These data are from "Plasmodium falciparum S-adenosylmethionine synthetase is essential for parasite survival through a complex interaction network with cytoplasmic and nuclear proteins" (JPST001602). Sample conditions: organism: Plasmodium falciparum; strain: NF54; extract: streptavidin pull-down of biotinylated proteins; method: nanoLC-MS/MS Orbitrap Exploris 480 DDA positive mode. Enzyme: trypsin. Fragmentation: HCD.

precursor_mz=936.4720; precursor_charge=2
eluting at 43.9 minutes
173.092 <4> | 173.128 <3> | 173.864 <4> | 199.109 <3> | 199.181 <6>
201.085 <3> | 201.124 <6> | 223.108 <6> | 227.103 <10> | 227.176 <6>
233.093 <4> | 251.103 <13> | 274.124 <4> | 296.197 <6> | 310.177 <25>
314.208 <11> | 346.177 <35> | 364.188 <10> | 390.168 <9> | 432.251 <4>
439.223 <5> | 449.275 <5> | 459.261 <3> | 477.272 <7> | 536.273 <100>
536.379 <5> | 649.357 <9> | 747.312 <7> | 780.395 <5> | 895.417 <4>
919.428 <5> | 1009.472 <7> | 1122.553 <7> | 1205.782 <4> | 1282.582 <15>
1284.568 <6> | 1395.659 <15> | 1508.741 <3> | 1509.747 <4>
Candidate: YSILLC[Carbamidomethyl]LNDMIPEYK (confidence 0.99)
Formula: C85H134N18O25S2; Backbone bonds with an ion: 12 of 14; Observed mass: 1870.929 Da
Matched peaks:
- y(2), 310.177
- y(3), 439.223
- y(4), 536.273
- y(5), 649.357
- y(6), 780.395
- y(7), 895.417
- y(8), 1009.472
- y(9), 1122.553
- y(10), 1282.582
- y(11), 1395.659
- y(12), 1508.741
- b(2), 251.103
- b(3), 364.188
- b(4), 477.272
- b(2)-H2O, 233.093
- b(3)-H2O, 346.177
- b(4)-H2O, 459.261
- a(2), 223.108
- a(4), 449.275
- SI-CO internal, 173.128
- PE-CO internal, 199.109
- IL-CO internal, 199.181
- SI internal, 201.124
- PE internal, 227.103
- IL internal, 227.176
- LC[Carbamidomethyl] internal, 274.124
- SIL-H2O internal, 296.197
- SIL internal, 314.208
- PEY internal, 390.168
- y(12) M+1, 1509.747